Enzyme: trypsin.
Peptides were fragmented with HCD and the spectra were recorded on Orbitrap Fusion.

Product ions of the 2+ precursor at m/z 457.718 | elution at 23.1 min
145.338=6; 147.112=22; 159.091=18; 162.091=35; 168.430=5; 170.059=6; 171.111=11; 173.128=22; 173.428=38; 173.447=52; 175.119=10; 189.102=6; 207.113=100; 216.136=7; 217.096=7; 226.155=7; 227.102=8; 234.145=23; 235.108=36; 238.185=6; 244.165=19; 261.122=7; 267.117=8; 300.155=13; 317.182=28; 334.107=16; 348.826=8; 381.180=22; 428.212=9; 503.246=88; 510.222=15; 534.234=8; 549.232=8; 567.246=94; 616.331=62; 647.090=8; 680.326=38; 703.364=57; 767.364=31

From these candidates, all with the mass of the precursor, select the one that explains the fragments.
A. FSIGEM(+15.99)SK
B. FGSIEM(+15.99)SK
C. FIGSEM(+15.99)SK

Final answer: A, FSIGEM(+15.99)SK.

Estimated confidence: secure, 99%
Labelled peaks: y1 = 147.11; int. IG = 171.11; a2 = 207.11; y2-H2O = 216.14; b2-H2O = 217.10; y2 = 234.15; b2 = 235.11; int. IGE = 300.16; y3-CH4SO = 317.18; int. GEM(+15.99) = 334.11; y3 = 381.18; y5-CH4SO = 503.25; y4 = 510.22; y5-H2O = 549.23; y5 = 567.25; y6-CH4SO = 616.33; y6 = 680.33; y7-CH4SO = 703.36; y7 = 767.36